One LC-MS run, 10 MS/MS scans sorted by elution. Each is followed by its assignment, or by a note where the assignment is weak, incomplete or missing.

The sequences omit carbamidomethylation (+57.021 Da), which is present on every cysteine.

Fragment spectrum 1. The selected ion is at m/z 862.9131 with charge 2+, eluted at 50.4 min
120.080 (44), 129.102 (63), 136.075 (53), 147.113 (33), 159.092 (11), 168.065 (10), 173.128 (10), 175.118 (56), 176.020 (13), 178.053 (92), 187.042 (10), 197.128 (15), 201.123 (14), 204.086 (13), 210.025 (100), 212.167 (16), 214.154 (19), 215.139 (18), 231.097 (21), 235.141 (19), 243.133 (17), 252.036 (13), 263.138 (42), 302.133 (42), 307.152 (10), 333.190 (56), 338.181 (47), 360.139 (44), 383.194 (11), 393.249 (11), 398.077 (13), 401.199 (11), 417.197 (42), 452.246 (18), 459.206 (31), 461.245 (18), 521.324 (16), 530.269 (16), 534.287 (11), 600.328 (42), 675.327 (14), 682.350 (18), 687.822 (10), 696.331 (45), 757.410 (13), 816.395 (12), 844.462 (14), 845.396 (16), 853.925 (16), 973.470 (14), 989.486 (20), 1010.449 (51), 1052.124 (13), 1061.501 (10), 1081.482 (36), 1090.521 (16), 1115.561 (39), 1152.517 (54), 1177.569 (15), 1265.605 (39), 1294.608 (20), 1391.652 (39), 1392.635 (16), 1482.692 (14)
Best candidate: TEEVIAAGSANVEDYR picked at isotope +1 (almost certain, 99%)
Assignments:
120.080 44 ?
129.102 63 ?
136.075 53 immonium Y
147.113 33 ?
159.092 11 ?
168.065 10 ?
173.128 10 ?
175.118 56 y1+
176.020 13 ?
178.053 92 ?
187.042 10 ?
197.128 15 ?
201.123 14 ?
204.086 13 ?
210.025 100 ?
212.167 16 ?
214.154 19 ?
215.139 18 ?
231.097 21 b2+
235.141 19 ?
243.133 17 ?
252.036 13 ?
263.138 42 ?
302.133 42 ?
307.152 10 ?
333.190 56 ?
338.181 47 y2+
360.139 44 b3+
383.194 11 ?
393.249 11 ?
398.077 13 ?
401.199 11 ?
417.197 42 ?
452.246 18 ?
459.206 31 b4+
461.245 18 ?
521.324 16 ?
530.269 16 ?
534.287 11 ?
600.328 42 ?
675.327 14 ?
682.350 18 ?
687.822 10 ?
696.331 45 ?
757.410 13 ?
816.395 12 ?
844.462 14 ?
845.396 16 ?
853.925 16 ?
973.470 14 ?
989.486 20 ?
1010.449 51 y9+
1052.124 13 ?
1061.501 10 ?
1081.482 36 y10+
1090.521 16 ?
1115.561 39 ?
1152.517 54 y11+
1177.569 15 ?
1265.605 39 y12+
1294.608 20 ?
1391.652 39 ?
1392.635 16 ?
1482.692 14 ?

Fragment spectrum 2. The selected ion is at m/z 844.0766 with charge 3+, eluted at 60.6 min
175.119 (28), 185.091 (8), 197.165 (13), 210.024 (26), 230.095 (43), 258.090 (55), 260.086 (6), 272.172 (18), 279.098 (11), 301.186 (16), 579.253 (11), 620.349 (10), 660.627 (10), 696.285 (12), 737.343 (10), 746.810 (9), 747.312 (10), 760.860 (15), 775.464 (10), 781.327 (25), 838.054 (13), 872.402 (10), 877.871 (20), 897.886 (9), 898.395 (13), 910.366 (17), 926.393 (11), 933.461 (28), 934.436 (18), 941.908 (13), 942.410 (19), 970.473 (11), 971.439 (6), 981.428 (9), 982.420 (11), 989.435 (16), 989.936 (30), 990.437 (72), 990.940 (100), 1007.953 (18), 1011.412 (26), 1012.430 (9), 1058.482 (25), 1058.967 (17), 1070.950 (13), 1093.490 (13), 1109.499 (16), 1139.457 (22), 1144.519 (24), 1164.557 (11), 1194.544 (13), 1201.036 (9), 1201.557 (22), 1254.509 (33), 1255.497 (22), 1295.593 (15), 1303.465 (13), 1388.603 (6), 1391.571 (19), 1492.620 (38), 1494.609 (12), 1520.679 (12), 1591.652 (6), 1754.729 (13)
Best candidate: KLATTFIYVTHDQTEAMTMGDR picked at isotope +1 (almost certain, 99%)
Assignments:
175.119 28 y1+
185.091 8 ?
197.165 13 ?
210.024 26 ?
230.095 43 ?
258.090 55 ?
260.086 6 ?
272.172 18 ?
279.098 11 ?
301.186 16 ?
579.253 11 y5+
620.349 10 ?
660.627 10 ?
696.285 12 y12++
737.343 10 ?
746.810 9 y13++
747.312 10 y13++ 13C
760.860 15 ?
775.464 10 b7+
781.327 25 y7+
838.054 13 parent-NH3+++
872.402 10 ?
877.871 20 y15++
897.886 9 ?
898.395 13 ?
910.366 17 y8+
926.393 11 ?
933.461 28 ?
934.436 18 y16++
941.908 13 ?
942.410 19 ?
970.473 11 ?
971.439 6 ?
981.428 9 ?
982.420 11 ?
989.435 16 ?
989.936 30 ?
990.437 72 ?
990.940 100 ?
1007.953 18 y17++
1011.412 26 y9+
1012.430 9 ?
1058.482 25 y18++
1058.967 17 ?
1070.950 13 ?
1093.490 13 ?
1109.499 16 ?
1139.457 22 ?
1144.519 24 y20++
1164.557 11 ?
1194.544 13 ?
1201.036 9 ?
1201.557 22 ?
1254.509 33 y11+
1255.497 22 ?
1295.593 15 ?
1303.465 13 ?
1388.603 6 ?
1391.571 19 y12+
1492.620 38 y13+
1494.609 12 ?
1520.679 12 ?
1591.652 6 ?
1754.729 13 y15+

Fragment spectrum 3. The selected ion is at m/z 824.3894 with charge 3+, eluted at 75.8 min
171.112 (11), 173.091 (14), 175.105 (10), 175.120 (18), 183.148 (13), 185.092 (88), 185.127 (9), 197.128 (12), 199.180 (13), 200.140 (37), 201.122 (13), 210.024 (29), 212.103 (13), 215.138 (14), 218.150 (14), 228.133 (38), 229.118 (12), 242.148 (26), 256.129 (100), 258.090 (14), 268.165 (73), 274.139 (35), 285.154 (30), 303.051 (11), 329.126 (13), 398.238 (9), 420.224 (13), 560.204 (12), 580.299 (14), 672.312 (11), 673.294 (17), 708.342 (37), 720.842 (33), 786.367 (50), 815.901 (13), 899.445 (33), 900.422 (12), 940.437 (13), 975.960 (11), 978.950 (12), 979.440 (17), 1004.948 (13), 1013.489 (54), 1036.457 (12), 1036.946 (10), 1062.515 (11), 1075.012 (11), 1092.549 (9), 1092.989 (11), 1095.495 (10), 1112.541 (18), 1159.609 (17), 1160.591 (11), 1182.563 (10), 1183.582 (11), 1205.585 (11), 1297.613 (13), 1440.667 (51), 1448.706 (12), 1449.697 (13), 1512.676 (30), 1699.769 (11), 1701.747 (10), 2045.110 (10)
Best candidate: ATLLDGSYHPVDSSEM[+15.9949]AFIMAAK picked at isotope +1 (highly likely, 85%)
Assignments:
171.112 11 ?
173.091 14 b2+
175.105 10 ?
175.120 18 ?
183.148 13 ?
185.092 88 ?
185.127 9 ?
197.128 12 ?
199.180 13 ?
200.140 37 y2-H2O+
201.122 13 y2-NH3+
210.024 29 ?
212.103 13 ?
215.138 14 ?
218.150 14 y2+
228.133 38 ?
229.118 12 ?
242.148 26 ?
256.129 100 ?
258.090 14 ?
268.165 73 b3-H2O+
274.139 35 ?
285.154 30 ?
303.051 11 ?
329.126 13 ?
398.238 9 ?
420.224 13 y4+
560.204 12 ?
580.299 14 ?
672.312 11 ?
673.294 17 ?
708.342 37 y13++
720.842 33 ?
786.367 50 ?
815.901 13 ?
899.445 33 ?
900.422 12 ?
940.437 13 b9-H2O+
975.960 11 ?
978.950 12 y18++
979.440 17 ?
1004.948 13 ?
1013.489 54 ?
1036.457 12 y19++
1036.946 10 ?
1062.515 11 ?
1075.012 11 ?
1092.549 9 ?
1092.989 11 y20++
1095.495 10 ?
1112.541 18 ?
1159.609 17 ?
1160.591 11 ?
1182.563 10 ?
1183.582 11 ?
1205.585 11 ?
1297.613 13 ?
1440.667 51 ?
1448.706 12 y14-CH4SO+
1449.697 13 y14-CH4SO+ 13C
1512.676 30 ?
1699.769 11 ?
1701.747 10 b16-H2O+
2045.110 10 ?

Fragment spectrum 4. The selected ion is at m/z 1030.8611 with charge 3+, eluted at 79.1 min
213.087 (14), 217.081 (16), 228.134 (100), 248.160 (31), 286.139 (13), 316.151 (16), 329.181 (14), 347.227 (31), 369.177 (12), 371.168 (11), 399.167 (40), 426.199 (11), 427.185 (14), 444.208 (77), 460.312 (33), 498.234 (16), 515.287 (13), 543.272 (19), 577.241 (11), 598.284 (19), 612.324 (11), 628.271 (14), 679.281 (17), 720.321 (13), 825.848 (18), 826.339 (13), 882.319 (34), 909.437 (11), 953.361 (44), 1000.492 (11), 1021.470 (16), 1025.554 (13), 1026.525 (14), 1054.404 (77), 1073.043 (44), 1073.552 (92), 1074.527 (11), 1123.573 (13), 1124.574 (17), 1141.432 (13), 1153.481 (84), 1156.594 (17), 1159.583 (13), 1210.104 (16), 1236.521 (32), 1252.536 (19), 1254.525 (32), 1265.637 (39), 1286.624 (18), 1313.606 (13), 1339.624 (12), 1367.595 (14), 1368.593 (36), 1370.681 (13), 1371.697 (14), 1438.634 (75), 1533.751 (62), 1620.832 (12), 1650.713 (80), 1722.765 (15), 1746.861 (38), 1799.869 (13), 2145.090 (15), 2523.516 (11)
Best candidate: NITDVQTATPSTINVYDVMNHNTVIVTK picked at isotope +2 (highly likely, 85%)
Assignments:
213.087 14 ?
217.081 16 ?
228.134 100 b2+
248.160 31 y2+
286.139 13 int TPS
316.151 16 int TDV
329.181 14 b3+
347.227 31 y3+
369.177 12 ?
371.168 11 ?
399.167 40 ?
426.199 11 b4-H2O+
427.185 14 b4-NH3+
444.208 77 b4+
460.312 33 y4+
498.234 16 ?
515.287 13 ?
543.272 19 b5+
577.241 11 ?
598.284 19 ?
612.324 11 ?
628.271 14 ?
679.281 17 ?
720.321 13 ?
825.848 18 ?
826.339 13 ?
882.319 34 ?
909.437 11 ?
953.361 44 ?
1000.492 11 ?
1021.470 16 ?
1025.554 13 y9+
1026.525 14 ?
1054.404 77 ?
1073.043 44 y19++
1073.552 92 y19++ 13C
1074.527 11 ?
1123.573 13 y20++
1124.574 17 ?
1141.432 13 ?
1153.481 84 ?
1156.594 17 y10+
1159.583 13 ?
1210.104 16 ?
1236.521 32 ?
1252.536 19 ?
1254.525 32 ?
1265.637 39 ?
1286.624 18 ?
1313.606 13 ?
1339.624 12 ?
1367.595 14 ?
1368.593 36 ?
1370.681 13 ?
1371.697 14 b25++
1438.634 75 ?
1533.751 62 y13+
1620.832 12 ?
1650.713 80 ?
1722.765 15 ?
1746.861 38 y15+
1799.869 13 ?
2145.090 15 y19+
2523.516 11 ?

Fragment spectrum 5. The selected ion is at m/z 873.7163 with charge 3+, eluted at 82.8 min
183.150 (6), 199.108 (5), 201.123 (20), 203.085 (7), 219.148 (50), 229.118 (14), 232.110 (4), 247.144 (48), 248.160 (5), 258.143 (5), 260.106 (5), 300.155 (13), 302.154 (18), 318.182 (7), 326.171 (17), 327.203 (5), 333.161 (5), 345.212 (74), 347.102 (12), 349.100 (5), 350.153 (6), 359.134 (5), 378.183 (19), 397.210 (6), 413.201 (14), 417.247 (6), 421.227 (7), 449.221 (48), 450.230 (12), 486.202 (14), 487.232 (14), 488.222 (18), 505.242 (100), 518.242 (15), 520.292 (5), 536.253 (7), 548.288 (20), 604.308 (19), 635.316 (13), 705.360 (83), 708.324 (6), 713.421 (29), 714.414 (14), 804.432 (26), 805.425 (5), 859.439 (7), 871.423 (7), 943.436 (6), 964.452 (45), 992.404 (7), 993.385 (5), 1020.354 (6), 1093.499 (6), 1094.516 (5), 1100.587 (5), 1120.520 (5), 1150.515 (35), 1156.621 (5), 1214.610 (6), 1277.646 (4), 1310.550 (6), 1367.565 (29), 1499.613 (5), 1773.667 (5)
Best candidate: FVMAVSPLDCMGCGECVTVCPTK picked at isotope +1 (almost certain, 99%)
Assignments:
183.150 6 ?
199.108 5 int PT
201.123 20 int VT
203.085 7 int MA
219.148 50 a2+
229.118 14 int LD
232.110 4 int CV-CO
247.144 48 b2+
248.160 5 y2+
258.143 5 int AVS
260.106 5 int CV
300.155 13 ?
302.154 18 int VMA
318.182 7 ?
326.171 17 int PLD
327.203 5 y3-H2O+
333.161 5 ?
345.212 74 y3+
347.102 12 int CGE
349.100 5 int CMG
350.153 6 ?
359.134 5 int CPT
378.183 19 b3+
397.210 6 ?
413.201 14 int SPLD
417.247 6 ?
421.227 7 a4+
449.221 48 b4+
450.230 12 ?
486.202 14 int PLDC
487.232 14 y4-H2O+
488.222 18 y4-NH3+
505.242 100 y4+
518.242 15 ?
520.292 5 a5+
536.253 7 ?
548.288 20 b5+
604.308 19 y5+
635.316 13 b6+
705.360 83 y6+
708.324 6 ?
713.421 29 ?
714.414 14 ?
804.432 26 y7+
805.425 5 ?
859.439 7 ?
871.423 7 ?
943.436 6 ?
964.452 45 y8+
992.404 7 y17++
993.385 5 ?
1020.354 6 ?
1093.499 6 y9+
1094.516 5 ?
1100.587 5 ?
1120.520 5 b10+
1150.515 35 y10+
1156.621 5 ?
1214.610 6 ?
1277.646 4 ?
1310.550 6 y11+
1367.565 29 y12+
1499.613 5 ?
1773.667 5 y15+

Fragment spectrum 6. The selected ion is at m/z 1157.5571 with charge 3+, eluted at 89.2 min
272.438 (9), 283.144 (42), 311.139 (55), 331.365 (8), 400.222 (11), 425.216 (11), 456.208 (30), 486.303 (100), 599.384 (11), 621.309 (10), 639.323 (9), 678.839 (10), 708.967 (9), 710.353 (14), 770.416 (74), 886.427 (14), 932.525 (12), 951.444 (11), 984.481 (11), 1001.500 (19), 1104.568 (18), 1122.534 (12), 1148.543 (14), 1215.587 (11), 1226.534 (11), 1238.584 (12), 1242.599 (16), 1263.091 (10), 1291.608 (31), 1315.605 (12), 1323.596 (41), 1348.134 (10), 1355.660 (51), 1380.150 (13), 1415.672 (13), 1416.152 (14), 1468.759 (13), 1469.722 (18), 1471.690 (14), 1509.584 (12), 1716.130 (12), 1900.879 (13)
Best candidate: YFLSQALGCNAN[+0.9840]EVEGM[+15.9949]VIGGHGDTTMIPLTR picked at isotope +2 (more likely than not, 80%); YFLSQALGCN[+0.9840]ANEVEGM[+15.9949]VIGGHGDTTMIPLTR picked at isotope +2 (less likely, 10%)
Assignments under the best match:
272.438 9 ?
283.144 42 a2+
311.139 55 b2+
331.365 8 ?
400.222 11 int LSQA
425.216 11 ?
456.208 30 ?
486.303 100 y4+
599.384 11 y5+
621.309 10 y11++
639.323 9 b5+
678.839 10 ?
708.967 9 ?
710.353 14 b6+
770.416 74 ?
886.427 14 ?
932.525 12 y8+
951.444 11 ?
984.481 11 ?
1001.500 19 ?
1104.568 18 y10+
1122.534 12 y21++
1148.543 14 ?
1215.587 11 ?
1226.534 11 ?
1238.584 12 ?
1242.599 16 ?
1263.091 10 ?
1291.608 31 y25-CH4SO++
1315.605 12 ?
1323.596 41 y25++
1348.134 10 ?
1355.660 51 y13+
1380.150 13 y26++
1415.672 13 y27++
1416.152 14 ?
1468.759 13 y14+
1469.722 18 ?
1471.690 14 ?
1509.584 12 ?
1716.130 12 ?
1900.879 13 ?

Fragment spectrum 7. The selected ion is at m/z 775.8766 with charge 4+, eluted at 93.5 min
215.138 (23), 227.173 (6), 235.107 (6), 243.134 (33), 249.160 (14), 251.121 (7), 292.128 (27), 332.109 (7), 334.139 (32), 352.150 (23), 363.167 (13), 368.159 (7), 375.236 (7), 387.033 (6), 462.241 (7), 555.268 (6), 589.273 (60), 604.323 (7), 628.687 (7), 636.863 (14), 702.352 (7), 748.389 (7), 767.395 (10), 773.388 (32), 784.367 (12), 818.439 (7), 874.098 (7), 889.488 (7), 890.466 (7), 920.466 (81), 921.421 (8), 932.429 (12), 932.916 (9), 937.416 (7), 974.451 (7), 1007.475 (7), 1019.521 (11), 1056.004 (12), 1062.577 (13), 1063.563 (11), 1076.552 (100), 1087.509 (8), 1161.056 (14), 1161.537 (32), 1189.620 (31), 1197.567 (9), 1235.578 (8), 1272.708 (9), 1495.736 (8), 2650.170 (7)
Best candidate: STYLVNTPNFVACHVQAYLHMYDVTR picked at isotope +1 (more likely than not, 70%); STYLVN[+0.9840]TPNFVACHVQAYLHMYDVTR (less likely, 10%); STYLVNTPN[+0.9840]FVACHVQAYLHMYDVTR (less likely, 10%)
Assignments under the best match:
215.138 23 ?
227.173 6 ?
235.107 6 ?
243.134 33 ?
249.160 14 ?
251.121 7 ?
292.128 27 ?
332.109 7 ?
334.139 32 b3-H2O+
352.150 23 b3+
363.167 13 ?
368.159 7 ?
375.236 7 y3+
387.033 6 ?
462.241 7 ?
555.268 6 ?
589.273 60 ?
604.323 7 ?
628.687 7 ?
636.863 14 ?
702.352 7 ?
748.389 7 ?
767.395 10 ?
773.388 32 ?
784.367 12 y6+
818.439 7 ?
874.098 7 ?
889.488 7 ?
890.466 7 ?
920.466 81 ?
921.421 8 y7+
932.429 12 y15++
932.916 9 ?
937.416 7 ?
974.451 7 ?
1007.475 7 ?
1019.521 11 ?
1056.004 12 ?
1062.577 13 ?
1063.563 11 ?
1076.552 100 ?
1087.509 8 ?
1161.056 14 y19++
1161.537 32 ?
1189.620 31 ?
1197.567 9 y9+
1235.578 8 ?
1272.708 9 ?
1495.736 8 y12+
2650.170 7 ?

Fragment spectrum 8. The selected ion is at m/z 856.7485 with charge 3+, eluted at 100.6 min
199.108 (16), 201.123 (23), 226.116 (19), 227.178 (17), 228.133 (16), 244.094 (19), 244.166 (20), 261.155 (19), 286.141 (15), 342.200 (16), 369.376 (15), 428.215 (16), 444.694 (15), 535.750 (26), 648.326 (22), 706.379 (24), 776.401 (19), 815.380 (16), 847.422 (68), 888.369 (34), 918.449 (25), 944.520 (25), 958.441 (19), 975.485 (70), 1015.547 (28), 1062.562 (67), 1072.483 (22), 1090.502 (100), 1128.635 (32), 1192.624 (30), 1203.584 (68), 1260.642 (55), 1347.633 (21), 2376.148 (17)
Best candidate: MDQQATNVVTYILDGAAQTANTNK picked at isotope +1 (highly likely, 85%)
Assignments:
199.108 16 ?
201.123 23 int VT
226.116 19 ?
227.178 17 ?
228.133 16 ?
244.094 19 ?
244.166 20 ?
261.155 19 y2+
286.141 15 ?
342.200 16 int ILD
369.376 15 ?
428.215 16 ?
444.694 15 ?
535.750 26 ?
648.326 22 y6+
706.379 24 ?
776.401 19 y7+
815.380 16 ?
847.422 68 y8+
888.369 34 b8+
918.449 25 y9+
944.520 25 ?
958.441 19 y10-NH3+
975.485 70 y10+
1015.547 28 ?
1062.562 67 ?
1072.483 22 y11-H2O+
1090.502 100 y11+
1128.635 32 ?
1192.624 30 ?
1203.584 68 y12+
1260.642 55 ?
1347.633 21 b12-NH3+
2376.148 17 ?

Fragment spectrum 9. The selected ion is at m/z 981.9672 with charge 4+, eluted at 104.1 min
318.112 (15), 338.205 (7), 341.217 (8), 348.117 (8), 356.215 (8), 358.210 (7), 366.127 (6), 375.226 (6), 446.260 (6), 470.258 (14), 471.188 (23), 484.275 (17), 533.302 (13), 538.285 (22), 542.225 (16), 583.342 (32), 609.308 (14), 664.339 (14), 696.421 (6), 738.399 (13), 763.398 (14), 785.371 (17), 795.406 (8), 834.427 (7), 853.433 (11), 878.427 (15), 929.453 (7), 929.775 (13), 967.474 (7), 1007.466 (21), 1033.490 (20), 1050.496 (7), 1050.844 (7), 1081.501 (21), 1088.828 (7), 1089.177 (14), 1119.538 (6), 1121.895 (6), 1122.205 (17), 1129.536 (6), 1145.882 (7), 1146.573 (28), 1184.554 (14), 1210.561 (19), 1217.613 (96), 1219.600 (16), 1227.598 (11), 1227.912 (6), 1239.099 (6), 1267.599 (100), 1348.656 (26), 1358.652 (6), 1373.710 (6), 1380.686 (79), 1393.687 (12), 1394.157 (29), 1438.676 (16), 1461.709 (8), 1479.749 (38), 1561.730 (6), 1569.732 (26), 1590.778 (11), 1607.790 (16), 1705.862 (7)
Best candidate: ELMDAVDSYIPN[+0.9840]PDREEDKPFLMPIEDVMTISGR picked at isotope +1 (more likely than not, 70%); ELMDAVDSYIPNPDREEDKPFLMPIEDVMTISGR picked at isotope +2 (less likely, 15%)
Assignments under the best match:
318.112 15 int MDA
338.205 7 ?
341.217 8 ?
348.117 8 int DSY-H2O
356.215 8 ?
358.210 7 int PFL
366.127 6 int DSY
375.226 6 ?
446.260 6 ?
470.258 14 ?
471.188 23 b4-H2O+
484.275 17 ?
533.302 13 y5+
538.285 22 ?
542.225 16 b5-H2O+
583.342 32 ?
609.308 14 y11++
664.339 14 y6+
696.421 6 ?
738.399 13 ?
763.398 14 y7+
785.371 17 ?
795.406 8 ?
834.427 7 ?
853.433 11 y15++
878.427 15 y8+
929.453 7 ?
929.775 13 y24+++
967.474 7 y25+++
1007.466 21 y9+
1033.490 20 ?
1050.496 7 ?
1050.844 7 y27+++
1081.501 21 ?
1088.828 7 ?
1089.177 14 y28+++
1119.538 6 ?
1121.895 6 ?
1122.205 17 y29+++
1129.536 6 ?
1145.882 7 y30+++
1146.573 28 ?
1184.554 14 ?
1210.561 19 ?
1217.613 96 y11+
1219.600 16 ?
1227.598 11 ?
1227.912 6 y32+++
1239.099 6 ?
1267.599 100 ?
1348.656 26 y12+
1358.652 6 ?
1373.710 6 ?
1380.686 79 ?
1393.687 12 ?
1394.157 29 y24++
1438.676 16 ?
1461.709 8 y13+
1479.749 38 ?
1561.730 6 ?
1569.732 26 ?
1590.778 11 y14-H2O+
1607.790 16 ?
1705.862 7 y15+

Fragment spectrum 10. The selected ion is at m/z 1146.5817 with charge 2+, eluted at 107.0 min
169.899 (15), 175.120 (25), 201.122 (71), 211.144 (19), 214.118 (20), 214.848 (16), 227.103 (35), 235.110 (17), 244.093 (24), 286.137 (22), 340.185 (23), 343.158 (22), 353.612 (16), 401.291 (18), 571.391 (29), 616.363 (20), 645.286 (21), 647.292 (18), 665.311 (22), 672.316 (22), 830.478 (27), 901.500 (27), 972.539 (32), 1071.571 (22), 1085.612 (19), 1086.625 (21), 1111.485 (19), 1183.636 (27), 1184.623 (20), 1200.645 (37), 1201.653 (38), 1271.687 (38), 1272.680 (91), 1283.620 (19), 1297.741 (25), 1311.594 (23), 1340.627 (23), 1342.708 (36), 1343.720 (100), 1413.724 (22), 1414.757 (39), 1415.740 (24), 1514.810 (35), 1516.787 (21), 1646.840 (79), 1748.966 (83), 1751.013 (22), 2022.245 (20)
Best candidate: GIDMEVMTAAADLAAGSDAVILR picked at isotope +2 (almost certain, 99%)
Assignments:
169.899 15 ?
175.120 25 y1+
201.122 71 ?
211.144 19 ?
214.118 20 int AAA
214.848 16 ?
227.103 35 ?
235.110 17 ?
244.093 24 ?
286.137 22 b3+
340.185 23 ?
343.158 22 ?
353.612 16 ?
401.291 18 y3+
571.391 29 y5+
616.363 20 ?
645.286 21 b6+
647.292 18 ?
665.311 22 ?
672.316 22 ?
830.478 27 y8+
901.500 27 y9+
972.539 32 y10+
1071.571 22 ?
1085.612 19 y11+
1086.625 21 ?
1111.485 19 ?
1183.636 27 y12-NH3+
1184.623 20 ?
1200.645 37 y12+
1201.653 38 y12+ 13C
1271.687 38 y13+
1272.680 91 y13+ 13C
1283.620 19 ?
1297.741 25 ?
1311.594 23 ?
1340.627 23 ?
1342.708 36 y14+
1343.720 100 y14+ 13C
1413.724 22 ?
1414.757 39 ?
1415.740 24 ?
1514.810 35 y16+
1516.787 21 ?
1646.840 79 ?
1748.966 83 ?
1751.013 22 ?
2022.245 20 ?

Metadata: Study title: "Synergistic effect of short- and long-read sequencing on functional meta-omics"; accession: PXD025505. The study compares short-read, long-read and hybrid metagenomic assemblies for gene and protein prediction. For one human fecal sample from a healthy volunteer, metatranscriptomic and metaproteomic data were used to check the metagenome-based protein predictions. The single metaproteomic run is searched against the predicted protein databases. Proteins co-extracted from frozen feces (Qiagen AllPrep, APP buffer precipitation); 1 µg run into one SDS gel band, in-gel reduction, alkylation and trypsin digestion; nanoLC-MS/MS with a 120 min gradient on a Q Exactive HF, data-dependent top-10. The proteins underwent trypsin digestion. Which instrument? Q Exactive HF.